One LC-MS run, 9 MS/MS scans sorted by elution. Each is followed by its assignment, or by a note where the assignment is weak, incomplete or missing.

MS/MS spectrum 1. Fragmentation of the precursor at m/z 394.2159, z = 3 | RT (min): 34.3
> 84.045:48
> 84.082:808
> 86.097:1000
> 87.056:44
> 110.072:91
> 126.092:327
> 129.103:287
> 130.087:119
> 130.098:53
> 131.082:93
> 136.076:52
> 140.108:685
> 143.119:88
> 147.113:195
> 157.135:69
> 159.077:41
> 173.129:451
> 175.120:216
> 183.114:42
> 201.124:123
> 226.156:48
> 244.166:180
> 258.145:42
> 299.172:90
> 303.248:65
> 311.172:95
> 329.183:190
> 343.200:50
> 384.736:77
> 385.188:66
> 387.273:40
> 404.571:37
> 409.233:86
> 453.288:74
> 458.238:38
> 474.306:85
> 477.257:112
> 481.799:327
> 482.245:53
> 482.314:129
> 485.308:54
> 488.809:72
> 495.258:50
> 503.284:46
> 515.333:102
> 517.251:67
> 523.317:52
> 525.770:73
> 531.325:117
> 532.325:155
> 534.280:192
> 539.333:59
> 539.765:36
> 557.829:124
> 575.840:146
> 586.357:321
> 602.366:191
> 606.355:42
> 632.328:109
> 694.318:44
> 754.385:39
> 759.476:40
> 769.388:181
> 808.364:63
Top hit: LNK(+56.03)HEENLK
ID confidence: 0.75
Marked peaks: L/I immonium 86.097, K-NH3 immonium 84.082, y1-H2O 129.103, y1 147.113, y8++ 534.280, y6 769.388, y1-NH3 130.087, y7++ 477.257, y5 632.328, H immonium 110.072, y8-NH3++ 525.770, E-H2O immonium 84.045, y4 503.284, N immonium 87.056

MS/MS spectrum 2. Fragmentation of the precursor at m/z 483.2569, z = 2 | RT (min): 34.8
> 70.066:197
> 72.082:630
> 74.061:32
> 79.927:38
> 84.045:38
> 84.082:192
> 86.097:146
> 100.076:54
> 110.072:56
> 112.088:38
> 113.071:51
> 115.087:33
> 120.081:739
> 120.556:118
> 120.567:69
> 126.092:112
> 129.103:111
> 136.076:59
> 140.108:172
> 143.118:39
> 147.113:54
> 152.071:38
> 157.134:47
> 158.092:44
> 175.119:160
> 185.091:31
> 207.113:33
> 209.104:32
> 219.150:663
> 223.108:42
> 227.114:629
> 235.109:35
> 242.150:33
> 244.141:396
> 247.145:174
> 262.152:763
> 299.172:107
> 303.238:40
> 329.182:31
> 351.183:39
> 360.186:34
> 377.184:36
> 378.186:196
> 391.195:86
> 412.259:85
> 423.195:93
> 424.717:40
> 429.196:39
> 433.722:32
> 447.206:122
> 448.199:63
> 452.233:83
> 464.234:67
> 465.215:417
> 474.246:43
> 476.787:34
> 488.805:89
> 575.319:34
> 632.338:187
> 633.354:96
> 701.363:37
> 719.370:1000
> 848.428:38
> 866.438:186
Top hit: VFSGK(+56.03)SER
ID confidence: 0.85
Cleavages seen: 6 of 7
Order not fixed by the main ion series: S6-E7
Marked peaks: y6 719.370, F immonium 120.081, a2 219.150, V immonium 72.082, y5 632.338, y7 866.438, b2 247.145, y1 175.119, b4 391.195, y1-NH3 158.092, precursor-H2O++ 474.246, y7-H2O++ 424.717, y6-H2O++ 351.183, y7-H2O 848.428, R-NH3 immonium 112.088, E-H2O immonium 84.045, y6-H2O 701.363, internal FS 235.109, b5 575.319, y6++ 360.186, internal FS-CO 207.113, internal GK(+56.03) 242.150, y7++ 433.722, internal SGK(+56.03) 329.182

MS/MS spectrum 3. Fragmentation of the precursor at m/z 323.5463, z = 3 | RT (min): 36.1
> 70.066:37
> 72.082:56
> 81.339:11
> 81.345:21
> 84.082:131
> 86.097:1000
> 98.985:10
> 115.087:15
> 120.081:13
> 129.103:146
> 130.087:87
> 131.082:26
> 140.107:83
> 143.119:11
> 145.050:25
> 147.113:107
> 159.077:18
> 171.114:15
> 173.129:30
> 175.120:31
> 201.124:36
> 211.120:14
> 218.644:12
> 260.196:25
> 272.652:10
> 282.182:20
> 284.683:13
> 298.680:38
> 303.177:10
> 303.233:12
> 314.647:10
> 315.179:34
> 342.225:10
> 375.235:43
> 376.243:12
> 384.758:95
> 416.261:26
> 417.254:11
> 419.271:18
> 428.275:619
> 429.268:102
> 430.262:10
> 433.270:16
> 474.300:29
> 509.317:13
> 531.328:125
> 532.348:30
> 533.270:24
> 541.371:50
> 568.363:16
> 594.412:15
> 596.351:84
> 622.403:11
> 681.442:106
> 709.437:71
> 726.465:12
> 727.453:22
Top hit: LSARPK(+56.03)LK
ID confidence: 0.85
Cleavages seen: 5 of 7
Order not fixed by the main ion series: A3-R4, P5-K6
Marked peaks: L/I immonium 86.097, y7++ 428.275, y1-H2O 129.103, K-NH3 immonium 84.082, y1 147.113, a6 681.442, y6++ 384.758, y1-NH3 130.087, b6 709.437, y4 541.371, P immonium 70.066, b2 201.124, internal SAR 315.179, a2 173.129, internal SA-CO 131.082, y2 260.196, internal PK(+56.03) 282.182, y7-H2O++ 419.271, internal SA 159.077, internal ARPK(+56.03) 509.317, y6-NH3++ 376.243

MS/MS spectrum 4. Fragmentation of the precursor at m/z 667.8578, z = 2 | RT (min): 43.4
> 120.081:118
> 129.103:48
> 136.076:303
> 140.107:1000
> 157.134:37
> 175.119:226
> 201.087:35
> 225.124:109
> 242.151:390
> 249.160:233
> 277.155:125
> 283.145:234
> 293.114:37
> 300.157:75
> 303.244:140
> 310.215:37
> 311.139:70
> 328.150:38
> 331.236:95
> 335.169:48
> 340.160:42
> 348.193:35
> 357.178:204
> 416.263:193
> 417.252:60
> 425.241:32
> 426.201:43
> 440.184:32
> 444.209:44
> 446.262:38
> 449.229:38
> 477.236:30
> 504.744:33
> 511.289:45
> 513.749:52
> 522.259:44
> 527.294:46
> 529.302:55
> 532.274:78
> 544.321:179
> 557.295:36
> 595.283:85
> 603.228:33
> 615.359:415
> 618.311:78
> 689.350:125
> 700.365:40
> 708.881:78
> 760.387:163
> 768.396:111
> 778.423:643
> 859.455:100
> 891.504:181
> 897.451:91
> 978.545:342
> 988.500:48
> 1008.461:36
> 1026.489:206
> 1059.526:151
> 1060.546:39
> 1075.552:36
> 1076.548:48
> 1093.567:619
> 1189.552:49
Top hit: GK(+56.03)DSLYAQGK(+56.03)R
ID confidence: 0.90
Cleavages seen: 8 of 10
Order not fixed by the main ion series: G1-K2, G9-K10
Marked peaks: y6 778.423, y9 1093.567, y5 615.359, b2 242.151, y8 978.545, Y immonium 136.076, internal LY-CO 249.160, y1 175.119, b3 357.178, y3 416.263, y7 891.504, y4 544.321, internal LY 277.155, b2-NH3 225.124, internal K(+56.03)D 300.157, a5 529.302, y9-NH3 1076.548, y4-NH3 527.294, b4 444.209, b4-H2O 426.201, y7++ 446.262, y9-H2O 1075.552, b5 557.295, internal LYA 348.193

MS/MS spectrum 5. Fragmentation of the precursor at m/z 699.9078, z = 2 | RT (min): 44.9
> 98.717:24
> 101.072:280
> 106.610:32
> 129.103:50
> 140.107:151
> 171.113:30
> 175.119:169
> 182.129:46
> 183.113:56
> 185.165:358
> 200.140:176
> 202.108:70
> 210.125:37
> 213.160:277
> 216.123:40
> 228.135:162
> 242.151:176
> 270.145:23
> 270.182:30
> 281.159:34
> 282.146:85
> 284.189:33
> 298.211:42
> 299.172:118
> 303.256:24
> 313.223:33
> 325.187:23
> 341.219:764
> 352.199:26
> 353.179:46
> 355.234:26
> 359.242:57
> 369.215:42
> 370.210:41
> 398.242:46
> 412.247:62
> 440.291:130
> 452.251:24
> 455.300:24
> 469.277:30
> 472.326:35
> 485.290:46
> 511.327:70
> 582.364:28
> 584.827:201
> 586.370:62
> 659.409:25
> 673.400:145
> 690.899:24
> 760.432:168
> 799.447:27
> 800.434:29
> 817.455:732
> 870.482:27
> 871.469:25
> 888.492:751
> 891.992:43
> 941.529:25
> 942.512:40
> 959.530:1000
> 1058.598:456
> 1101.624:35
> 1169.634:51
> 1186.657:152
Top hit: VIQVAAGSSNLK(+56.03)R
ID confidence: 0.90
Cleavages seen: 11 of 12
Order not fixed by the main ion series: V1-I2
Marked peaks: y9 959.530, b3 341.219, y8 888.492, y7 817.455, y10 1058.598, a2 185.165, Q immonium 101.072, b2 213.160, y11-H2O++ 584.827, internal IQ 242.151, internal QV-CO 200.140, y1 175.119, y6 760.432, internal QV 228.135, y11 1186.657, y5 673.400, b4 440.291, internal QVA 299.172, b5 511.327, y4 586.370, y2 359.242, y11-NH3 1169.634, internal LK(+56.03) 298.211, internal QVAA 370.210, y3 472.326, a3 313.223, internal VA 171.113, y7-NH3 800.434, b6 582.364, y8-H2O 870.482, y7-H2O 799.447, y8-NH3 871.469, y3-NH3 455.300, precursor-H2O++ 690.899

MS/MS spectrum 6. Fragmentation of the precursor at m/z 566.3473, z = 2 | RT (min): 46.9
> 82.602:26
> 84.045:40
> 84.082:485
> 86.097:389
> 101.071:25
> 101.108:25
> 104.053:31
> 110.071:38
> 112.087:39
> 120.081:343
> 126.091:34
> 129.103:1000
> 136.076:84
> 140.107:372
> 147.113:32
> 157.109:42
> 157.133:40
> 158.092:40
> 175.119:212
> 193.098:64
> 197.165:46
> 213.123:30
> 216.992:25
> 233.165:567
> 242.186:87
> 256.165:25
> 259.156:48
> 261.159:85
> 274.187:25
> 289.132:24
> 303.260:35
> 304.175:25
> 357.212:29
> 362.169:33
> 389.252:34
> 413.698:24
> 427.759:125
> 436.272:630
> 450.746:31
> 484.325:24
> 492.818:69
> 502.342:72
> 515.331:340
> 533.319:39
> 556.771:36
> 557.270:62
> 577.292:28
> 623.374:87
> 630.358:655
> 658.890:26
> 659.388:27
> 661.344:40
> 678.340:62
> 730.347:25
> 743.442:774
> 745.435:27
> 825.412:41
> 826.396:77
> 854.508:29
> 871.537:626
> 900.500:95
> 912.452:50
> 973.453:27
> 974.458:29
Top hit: FIKIDGK(+56.03)VR
ID confidence: 0.65
Alternatives: FLKIDGK(+56.03)VR (confidence 0.25)
Mass alone cannot separate the I and L versions.
Marked peaks (first sequence): y6 743.442, y5 630.358, y7++ 436.272, y7 871.537, a2 233.165, K-NH3 immonium 84.082, L/I immonium 86.097, F immonium 120.081, y4 515.331, y1 175.119, y7-NH3++ 427.759, internal IK 242.186, b2 261.159, b4 502.342, y8++ 492.818, y1-H2O 157.109, y1-NH3 158.092, R-NH3 immonium 112.087, b3 389.252, y7-NH3 854.508, internal KID 357.212, y2 274.187, K immonium 101.108, b4-H2O 484.325

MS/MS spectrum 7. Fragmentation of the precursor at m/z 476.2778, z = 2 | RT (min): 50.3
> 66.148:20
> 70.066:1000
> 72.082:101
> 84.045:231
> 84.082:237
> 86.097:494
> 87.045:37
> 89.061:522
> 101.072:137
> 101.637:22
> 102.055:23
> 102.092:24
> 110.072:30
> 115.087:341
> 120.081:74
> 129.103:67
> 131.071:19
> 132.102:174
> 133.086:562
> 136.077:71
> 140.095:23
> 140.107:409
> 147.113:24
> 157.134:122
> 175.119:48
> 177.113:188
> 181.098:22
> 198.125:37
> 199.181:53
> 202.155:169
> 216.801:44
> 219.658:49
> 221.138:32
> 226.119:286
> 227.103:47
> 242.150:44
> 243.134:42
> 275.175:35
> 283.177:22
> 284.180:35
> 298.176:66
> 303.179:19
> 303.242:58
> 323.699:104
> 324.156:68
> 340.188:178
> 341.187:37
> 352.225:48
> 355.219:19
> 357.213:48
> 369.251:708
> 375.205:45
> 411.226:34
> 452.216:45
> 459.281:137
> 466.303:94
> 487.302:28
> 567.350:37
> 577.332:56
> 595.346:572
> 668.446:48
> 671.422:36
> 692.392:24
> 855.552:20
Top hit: K(+56.03)K(+56.03)PEPQL
ID confidence: 0.85
Alternatives: (+56.03)-KK(+56.03)PEPQL (confidence 0.05)
Same sequence; the site is what is uncertain.
Cleavages seen: 5 of 6
Order not fixed by the main ion series: none
Marked peaks (first sequence): P immonium 70.066, b2 369.251, b4 595.346, L/I immonium 86.097, internal PQ 226.119, E-H2O immonium 84.045, y3-NH3 340.188, y1 132.102, Q immonium 101.072, a1 157.134, b3 466.303, internal PEP 324.156, b4++ 298.176, b4-H2O 577.332, b2-NH3 352.225, y3 357.213, internal PE 227.103, internal PEPQ 452.216, y2-H2O 242.150, y2-NH3 243.134, a4 567.350, internal PQ-CO 198.125, internal K(+56.03)PE 411.226, b5 692.392, E immonium 102.055

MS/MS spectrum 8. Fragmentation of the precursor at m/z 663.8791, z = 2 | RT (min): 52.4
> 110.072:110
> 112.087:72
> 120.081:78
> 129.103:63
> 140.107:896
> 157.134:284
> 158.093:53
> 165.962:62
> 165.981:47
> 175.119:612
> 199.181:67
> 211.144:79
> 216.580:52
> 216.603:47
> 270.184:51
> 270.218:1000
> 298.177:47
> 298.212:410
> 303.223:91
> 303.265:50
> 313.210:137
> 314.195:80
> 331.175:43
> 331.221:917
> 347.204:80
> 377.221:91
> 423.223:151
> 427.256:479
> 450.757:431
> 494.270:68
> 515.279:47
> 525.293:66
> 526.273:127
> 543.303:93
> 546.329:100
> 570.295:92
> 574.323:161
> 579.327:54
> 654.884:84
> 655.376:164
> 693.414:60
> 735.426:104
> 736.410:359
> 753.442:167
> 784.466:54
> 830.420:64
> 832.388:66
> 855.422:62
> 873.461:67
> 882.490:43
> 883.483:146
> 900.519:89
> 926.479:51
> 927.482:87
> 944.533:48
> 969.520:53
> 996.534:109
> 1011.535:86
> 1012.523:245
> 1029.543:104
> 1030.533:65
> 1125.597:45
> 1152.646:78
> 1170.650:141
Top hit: K(+56.03)IEFPLPDRR
ID confidence: 0.90
Cleavages seen: 6 of 9
Order not fixed by the main ion series: K1-I2, P5-L6, P7-D8
Marked peaks: a2 270.218, y2 331.221, y1 175.119, b3 427.256, y7++ 450.757, b2 298.212, y6-NH3 736.410, a1 157.134, y8-NH3 1012.523, y6 753.442, precursor-NH3++ 655.376, b4 574.323, internal PLPD 423.223, y7-NH3 883.483, y2-H2O 313.210, y4-NH3 526.273, b8 996.534, y6-H2O 735.426, y8 1029.543, a4 546.329, y4 543.303, y6++ 377.221, y7 900.519, y8-H2O 1011.535, precursor-H2O++ 654.884, y2-NH3 314.195, internal PL 211.144, F immonium 120.081, b9 1152.646, R-NH3 immonium 112.087, y4-H2O 525.293, internal PLPDR 579.327, b6 784.466, y1-NH3 158.093, y8++ 515.279, y9-NH3 1125.597, y7-H2O 882.490

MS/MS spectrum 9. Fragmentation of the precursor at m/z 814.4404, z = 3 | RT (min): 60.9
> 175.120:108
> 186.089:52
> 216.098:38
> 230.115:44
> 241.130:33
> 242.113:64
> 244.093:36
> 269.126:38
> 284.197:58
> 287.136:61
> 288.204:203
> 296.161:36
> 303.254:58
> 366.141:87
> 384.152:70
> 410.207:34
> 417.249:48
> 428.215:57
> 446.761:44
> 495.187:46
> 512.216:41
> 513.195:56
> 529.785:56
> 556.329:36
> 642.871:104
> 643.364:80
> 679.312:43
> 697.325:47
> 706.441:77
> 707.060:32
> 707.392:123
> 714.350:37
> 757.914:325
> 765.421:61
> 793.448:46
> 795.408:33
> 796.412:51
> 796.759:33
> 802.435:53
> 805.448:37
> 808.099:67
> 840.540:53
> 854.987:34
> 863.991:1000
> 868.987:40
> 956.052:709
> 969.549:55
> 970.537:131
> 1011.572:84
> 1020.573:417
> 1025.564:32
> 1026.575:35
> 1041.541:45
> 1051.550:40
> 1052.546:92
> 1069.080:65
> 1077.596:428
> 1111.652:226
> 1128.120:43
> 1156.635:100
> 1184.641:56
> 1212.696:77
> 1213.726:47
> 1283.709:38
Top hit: GAGTNEK(+56.03)VLTEIIASRTPEELR via the M+1 peak
ID confidence: 0.90
Cleavages seen: 13 of 21
Order not fixed by the main ion series: G1-A2, V8-L9, A14-E19
Marked peaks: y15++ 863.991, y16++ 956.052, y18++ 1077.596, y17++ 1020.573, y13++ 757.914, y2 288.204, y12++ 707.392, y1 175.120, y11++ 642.871, y20++ 1156.635, y17-H2O++ 1011.572, b5-NH3 384.152, precursor-H2O+++ 808.099, y18-NH3++ 1069.080, b4 287.136, internal K(+56.03)V 284.197, internal NEK(+56.03) 428.215, y9++ 529.785, b6-NH3 513.195, b3 186.089, b8-H2O M+1 796.412, y3 417.249, b7-NH3 697.325, y9-NH3 1041.541, internal AGT 230.115, y19++ 1128.120, b6-H2O 512.216, b4-H2O 269.126, internal TN 216.098, y14-H2O++ 805.448, b7 714.350, internal NE 244.093, internal NEK(+56.03)-H2O 410.207, y15-H2O++ 854.987, b8-H2O 795.408

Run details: Sample from Homo sapiens. Conditions of this sample: strain: U2OS; material: cells (histone gel bands from total extract). The enzyme used for digestion was trypsin. Peptides were fragmented with HCD and the spectra were recorded on Q Exactive HF.